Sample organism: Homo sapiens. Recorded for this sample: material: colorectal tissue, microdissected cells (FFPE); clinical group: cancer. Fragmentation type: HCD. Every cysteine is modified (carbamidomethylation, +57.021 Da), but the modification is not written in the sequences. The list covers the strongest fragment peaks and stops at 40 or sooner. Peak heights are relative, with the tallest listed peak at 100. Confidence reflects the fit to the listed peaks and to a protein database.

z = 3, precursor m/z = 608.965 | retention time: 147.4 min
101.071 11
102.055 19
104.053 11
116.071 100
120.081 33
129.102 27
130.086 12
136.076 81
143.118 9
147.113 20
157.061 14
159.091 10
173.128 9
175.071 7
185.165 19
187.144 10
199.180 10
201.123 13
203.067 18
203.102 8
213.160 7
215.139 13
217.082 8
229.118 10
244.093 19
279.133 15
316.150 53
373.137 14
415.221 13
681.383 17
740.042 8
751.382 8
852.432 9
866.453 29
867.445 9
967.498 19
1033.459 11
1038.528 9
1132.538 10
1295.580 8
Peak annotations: 116.071 [y1 +P] | 279.133 [y2 +Y] | 681.383 [y5 +FRV] | 866.453 [y7 +GQ] | 967.498 [y8 +T] | 1038.528 [y9 +A] | 203.067 [b2 +SD] | 316.150 [b3 +L] | 415.221 [b4 +V] | 175.071 [a2] | 185.165 [internal LV-CO] | 201.123 [internal DL-CO] | 213.160 [internal LV] | 229.118 [internal DL] | 244.093 [internal NE] | 373.137 [internal NEE] | 101.071 [imm. Q] | 102.055 [imm. E] | 120.081 [imm. F] | 136.076 [imm. Y]
Top candidate: SDLVNEEATGQFRVYP
Certainty: secure
Calculated mass: 1823.8690 Da
Explained intensity: 69%
Bond coverage: 9 of 15
Observed mass: 1823.873 Da